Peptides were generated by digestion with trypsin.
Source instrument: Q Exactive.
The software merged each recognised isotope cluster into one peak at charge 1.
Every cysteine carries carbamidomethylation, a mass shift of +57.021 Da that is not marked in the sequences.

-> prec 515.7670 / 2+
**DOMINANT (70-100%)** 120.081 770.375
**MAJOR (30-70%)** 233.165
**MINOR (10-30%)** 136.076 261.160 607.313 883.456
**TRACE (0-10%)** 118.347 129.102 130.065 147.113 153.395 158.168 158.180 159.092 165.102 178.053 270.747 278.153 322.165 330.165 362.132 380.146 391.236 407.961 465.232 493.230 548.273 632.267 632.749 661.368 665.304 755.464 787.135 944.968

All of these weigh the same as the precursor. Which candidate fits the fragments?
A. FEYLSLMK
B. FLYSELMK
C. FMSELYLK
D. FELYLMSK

The answer is B. Counting the matched b and y ions gives 4 for A, 7 for B, 2 for C and 2 for D.

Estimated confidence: 99%
Ions assigned: y1+ at 147.113 | y2+ at 278.153 | y3+ at 391.236 | y5+ at 607.313 | y6+ at 770.375 | y7+ at 883.456 | b2+ at 261.160 | y1-H2O+ at 129.102 | a2+ at 233.165 | internal SEL at 330.165 | internal YSE-H2O at 362.132 | internal YSE at 380.146 | internal LYSE at 493.230 | immonium F at 120.081 | immonium Y at 136.076